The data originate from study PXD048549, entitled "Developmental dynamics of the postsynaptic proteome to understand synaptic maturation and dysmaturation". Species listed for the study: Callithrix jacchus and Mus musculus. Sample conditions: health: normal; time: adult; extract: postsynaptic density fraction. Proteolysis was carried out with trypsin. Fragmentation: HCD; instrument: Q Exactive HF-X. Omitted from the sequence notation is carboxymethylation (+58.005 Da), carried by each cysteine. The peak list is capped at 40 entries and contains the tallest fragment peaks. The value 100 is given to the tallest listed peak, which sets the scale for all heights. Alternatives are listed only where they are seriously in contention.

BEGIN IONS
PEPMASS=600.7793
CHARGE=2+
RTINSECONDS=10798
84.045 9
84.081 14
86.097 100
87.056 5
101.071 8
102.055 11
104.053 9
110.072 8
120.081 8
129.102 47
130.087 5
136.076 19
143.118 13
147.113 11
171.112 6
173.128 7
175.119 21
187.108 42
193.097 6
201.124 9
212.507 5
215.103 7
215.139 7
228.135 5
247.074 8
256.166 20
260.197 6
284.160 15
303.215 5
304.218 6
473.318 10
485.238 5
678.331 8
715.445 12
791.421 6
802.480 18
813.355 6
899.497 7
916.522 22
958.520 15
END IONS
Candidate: MDYLQNNFR
Est. probability: 70%
Neutral mass: 1199.544 Da
Labelled peaks: 84.045 -> imm Q-NH3, 86.097 -> imm L/I, 87.056 -> imm N, 101.071 -> imm Q, 104.053 -> imm M, 120.081 -> imm F, 136.076 -> imm Y, 175.119 -> y1, 247.074 -> b2, 678.331 -> y5, 791.421 -> y6